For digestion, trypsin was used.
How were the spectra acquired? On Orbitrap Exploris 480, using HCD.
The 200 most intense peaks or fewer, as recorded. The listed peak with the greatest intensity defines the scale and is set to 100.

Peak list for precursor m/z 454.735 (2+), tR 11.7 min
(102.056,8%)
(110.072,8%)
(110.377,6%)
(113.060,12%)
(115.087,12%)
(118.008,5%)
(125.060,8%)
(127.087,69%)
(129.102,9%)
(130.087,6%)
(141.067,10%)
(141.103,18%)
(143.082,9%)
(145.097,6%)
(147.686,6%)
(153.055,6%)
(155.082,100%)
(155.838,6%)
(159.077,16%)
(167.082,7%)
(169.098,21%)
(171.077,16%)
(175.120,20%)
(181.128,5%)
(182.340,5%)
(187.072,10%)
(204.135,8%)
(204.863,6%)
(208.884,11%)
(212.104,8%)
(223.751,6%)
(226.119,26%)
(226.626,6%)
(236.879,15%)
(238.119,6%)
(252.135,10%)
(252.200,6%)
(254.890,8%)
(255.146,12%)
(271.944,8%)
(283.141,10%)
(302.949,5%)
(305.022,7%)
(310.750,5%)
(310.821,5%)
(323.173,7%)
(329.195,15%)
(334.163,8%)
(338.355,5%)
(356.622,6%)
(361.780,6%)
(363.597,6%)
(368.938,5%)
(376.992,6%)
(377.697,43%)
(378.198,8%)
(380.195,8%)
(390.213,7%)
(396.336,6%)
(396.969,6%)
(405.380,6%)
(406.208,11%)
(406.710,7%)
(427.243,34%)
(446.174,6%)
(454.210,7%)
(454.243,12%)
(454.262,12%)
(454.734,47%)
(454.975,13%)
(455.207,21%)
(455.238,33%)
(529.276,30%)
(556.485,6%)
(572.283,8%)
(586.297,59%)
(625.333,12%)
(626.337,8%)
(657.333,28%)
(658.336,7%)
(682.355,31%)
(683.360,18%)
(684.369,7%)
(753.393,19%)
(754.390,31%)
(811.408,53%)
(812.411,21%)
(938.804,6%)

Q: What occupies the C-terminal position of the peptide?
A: That is arginine (R).

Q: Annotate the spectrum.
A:
ion	m/z
y1 +R	175.120
y5	529.276
y6 +G	586.297
y7 +A	657.333
y8 +P	754.390
y8++	377.697
y9 +G	811.408
y9++	406.208
b2 +PG	155.082
b3 +P	252.135
b4 +A	323.173
b5 +G	380.195
a2	127.087
precursor++	454.734
internal PA-CO	141.103
internal GE-CO	159.077
internal PA	169.098
internal GE	187.072
internal GPA	226.119
internal GPAG	283.141
immonium E	102.056
y8++ iso1	378.198
y9++ iso1	406.710
precursor++ iso1	455.238
y7 iso1	658.336
y9 iso1	812.411

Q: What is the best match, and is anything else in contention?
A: PGPAGPAGER
Confidence: 99%

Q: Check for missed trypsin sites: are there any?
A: Zero.

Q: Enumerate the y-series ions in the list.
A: y1, y5, y6, y7, y8 and y9.